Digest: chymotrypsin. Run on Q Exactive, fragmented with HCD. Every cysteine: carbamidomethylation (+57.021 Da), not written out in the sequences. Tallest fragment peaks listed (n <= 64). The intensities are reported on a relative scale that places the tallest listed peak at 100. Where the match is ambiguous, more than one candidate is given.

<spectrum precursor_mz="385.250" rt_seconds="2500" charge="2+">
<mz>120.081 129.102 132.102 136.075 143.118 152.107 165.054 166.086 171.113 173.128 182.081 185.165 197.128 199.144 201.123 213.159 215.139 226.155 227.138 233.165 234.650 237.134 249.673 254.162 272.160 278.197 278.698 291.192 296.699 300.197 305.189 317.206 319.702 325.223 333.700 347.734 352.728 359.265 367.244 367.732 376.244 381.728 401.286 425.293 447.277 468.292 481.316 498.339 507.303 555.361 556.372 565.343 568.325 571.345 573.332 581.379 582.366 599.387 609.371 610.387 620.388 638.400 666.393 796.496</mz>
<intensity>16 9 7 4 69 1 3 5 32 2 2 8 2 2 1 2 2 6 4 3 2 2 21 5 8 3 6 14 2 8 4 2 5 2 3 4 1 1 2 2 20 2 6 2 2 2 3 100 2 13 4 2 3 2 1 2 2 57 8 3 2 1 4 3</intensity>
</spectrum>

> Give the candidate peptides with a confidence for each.
GLTPRLL
Estimated probability: 95%

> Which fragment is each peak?
132.10 y1; 143.12 a2; 171.11 b2; 197.13 internal LT-H2O; 215.14 internal LT; 249.67 y4++; 254.16 internal PR; 272.16 b3; 291.19 y5-H2O++; 300.20 y5++; 319.70 b6++; 347.73 y6-H2O++; 367.24 internal PRL; 376.24 prec-H2O++; 401.29 y3; 468.29 internal LTPR; 481.32 y4-NH3; 498.34 y4; 507.30 b5-H2O; 581.38 y5-H2O; 582.37 y5-NH3; 599.39 y5; 620.39 b6-H2O; 638.40 b6